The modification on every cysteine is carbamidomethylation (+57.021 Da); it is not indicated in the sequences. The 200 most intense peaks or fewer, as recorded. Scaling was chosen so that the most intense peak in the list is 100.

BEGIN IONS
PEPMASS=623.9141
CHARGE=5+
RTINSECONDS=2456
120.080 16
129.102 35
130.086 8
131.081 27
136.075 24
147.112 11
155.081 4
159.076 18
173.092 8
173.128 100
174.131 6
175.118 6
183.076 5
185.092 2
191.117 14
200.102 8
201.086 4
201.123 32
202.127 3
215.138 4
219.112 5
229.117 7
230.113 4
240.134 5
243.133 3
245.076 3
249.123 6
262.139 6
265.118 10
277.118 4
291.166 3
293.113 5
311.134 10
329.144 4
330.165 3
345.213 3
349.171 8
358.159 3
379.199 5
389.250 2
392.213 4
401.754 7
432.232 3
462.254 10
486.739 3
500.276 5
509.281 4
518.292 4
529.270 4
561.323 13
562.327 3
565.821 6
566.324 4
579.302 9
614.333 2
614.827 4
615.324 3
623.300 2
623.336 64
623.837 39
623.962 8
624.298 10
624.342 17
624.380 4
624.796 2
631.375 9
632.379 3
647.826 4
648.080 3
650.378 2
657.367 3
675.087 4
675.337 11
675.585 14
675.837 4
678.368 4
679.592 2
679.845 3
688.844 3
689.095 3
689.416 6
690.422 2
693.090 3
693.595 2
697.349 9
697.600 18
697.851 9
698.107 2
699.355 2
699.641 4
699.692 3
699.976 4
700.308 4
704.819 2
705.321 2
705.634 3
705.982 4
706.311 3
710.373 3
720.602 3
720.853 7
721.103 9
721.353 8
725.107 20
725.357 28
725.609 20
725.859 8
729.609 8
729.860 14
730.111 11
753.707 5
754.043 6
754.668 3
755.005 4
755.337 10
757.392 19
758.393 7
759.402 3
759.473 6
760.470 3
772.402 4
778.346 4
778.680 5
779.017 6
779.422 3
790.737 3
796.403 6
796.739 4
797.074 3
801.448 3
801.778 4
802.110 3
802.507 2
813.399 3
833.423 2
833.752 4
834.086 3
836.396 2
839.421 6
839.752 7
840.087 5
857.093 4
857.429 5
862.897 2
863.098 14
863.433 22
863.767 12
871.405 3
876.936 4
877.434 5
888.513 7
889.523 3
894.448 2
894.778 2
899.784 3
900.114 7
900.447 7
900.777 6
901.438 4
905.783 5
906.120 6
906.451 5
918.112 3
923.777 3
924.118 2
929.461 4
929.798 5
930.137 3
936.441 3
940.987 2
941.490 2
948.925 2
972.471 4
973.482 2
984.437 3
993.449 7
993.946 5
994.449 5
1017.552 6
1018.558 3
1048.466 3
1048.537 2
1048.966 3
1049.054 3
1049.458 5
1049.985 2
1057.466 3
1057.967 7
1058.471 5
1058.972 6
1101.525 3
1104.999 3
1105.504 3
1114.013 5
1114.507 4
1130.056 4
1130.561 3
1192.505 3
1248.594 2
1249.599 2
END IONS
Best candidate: SLEAQAEKYSQKEDRYEEEIKVLSDK [0.99]
PTMs: none | Precursor error: -0.5 ppm | Bond coverage: 17 of 25 | Protein: Tropomyosin alpha-1 chain (TPM1, P09493) | Residues the ladder does not order: S1-L2, S10-Q11, E13-E19
Peak identities:
ion	m/z
y1-H2O+	129.10
y1-NH3+	130.09
immonium Y	136.08
y1+	147.11
a2+	173.13
a2+ iso1	174.13
b2+	201.12
b2+ iso1	202.13
y2+	262.14
int(EAQ-H2O)	311.13
int(EAQ)	329.14
b3+	330.17
y6++	345.21
y3+	349.17
int(KYS)	379.20
y7++	401.75
y4+	462.25
int(KEDR)	529.27
y5+	561.32
y5+ iso1	562.33
y6+	689.42
y6+ iso1	690.42
y17+++	699.36
y17+++ iso1	699.69
y18+++	753.71
y18+++ iso1	754.04
y19+++	796.40
y19+++ iso1	796.74
y19+++ iso2	797.07
y7+	802.51
y20+++	839.42
y20+++ iso1	839.75
y20+++ iso2	840.09
y21+++	863.10
y21+++ iso1	863.43
y21+++ iso2	863.77
y14++	876.94
y14++ iso1	877.43
y22+++	905.78
y22+++ iso1	906.12
y22+++ iso2	906.45
y23+++	929.46
y23+++ iso1	929.80
y23+++ iso2	930.14
y15++	940.99
y15++ iso1	941.49
y24+++	972.47
y18++	1130.06
y18++ iso1	1130.56

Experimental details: Sampled organism(s): Homo sapiens. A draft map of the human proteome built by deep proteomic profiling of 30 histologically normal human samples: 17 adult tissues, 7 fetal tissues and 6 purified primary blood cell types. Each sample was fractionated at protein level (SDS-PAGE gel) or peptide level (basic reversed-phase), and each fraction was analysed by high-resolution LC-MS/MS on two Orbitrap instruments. Protein digestion was performed with trypsin. Precursor fragmentation: HCD.